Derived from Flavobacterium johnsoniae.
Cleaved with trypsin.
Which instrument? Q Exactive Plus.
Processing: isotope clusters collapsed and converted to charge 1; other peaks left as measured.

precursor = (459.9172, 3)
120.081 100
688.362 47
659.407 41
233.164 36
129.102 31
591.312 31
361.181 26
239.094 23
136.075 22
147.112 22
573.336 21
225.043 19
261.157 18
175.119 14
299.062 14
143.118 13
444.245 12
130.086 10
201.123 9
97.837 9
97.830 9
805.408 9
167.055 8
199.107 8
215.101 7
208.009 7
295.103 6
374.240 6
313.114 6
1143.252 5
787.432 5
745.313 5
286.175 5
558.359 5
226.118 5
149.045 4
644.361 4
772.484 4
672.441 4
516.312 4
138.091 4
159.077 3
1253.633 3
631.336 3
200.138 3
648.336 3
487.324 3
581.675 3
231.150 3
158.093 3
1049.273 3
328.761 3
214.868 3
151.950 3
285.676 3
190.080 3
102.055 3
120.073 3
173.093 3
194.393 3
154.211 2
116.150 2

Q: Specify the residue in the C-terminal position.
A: Arginine, symbol R.

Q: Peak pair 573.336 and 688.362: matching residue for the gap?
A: The gap equals 115.026 and corresponds to aspartate (D), which has a residue mass of 115.027.

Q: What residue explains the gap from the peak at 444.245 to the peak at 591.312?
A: Measured gap 147.067 versus residue mass 147.068: a match to phenylalanine (F).

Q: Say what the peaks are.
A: {"y1": 175.12, "y2": 361.18, "y4": 573.34, "y5": 688.36, "y6": 787.43, "b3++": 173.09, "b4": 444.25, "b5": 591.31, "b7": 805.41, "y1-NH3": 158.09, "immonium F": 120.08}

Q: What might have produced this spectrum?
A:
1) KTDVFVDLVE[+57.0215]R, 90%

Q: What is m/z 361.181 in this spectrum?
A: m/z 361.181 is labelled y2, which refers to the last 2 residues (ER), charge 1+.

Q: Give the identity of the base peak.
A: For m/z 120.081, the assignment is immonium F: the immonium ion of phenylalanine.

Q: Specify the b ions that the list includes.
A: b3, b4, b5 and b7.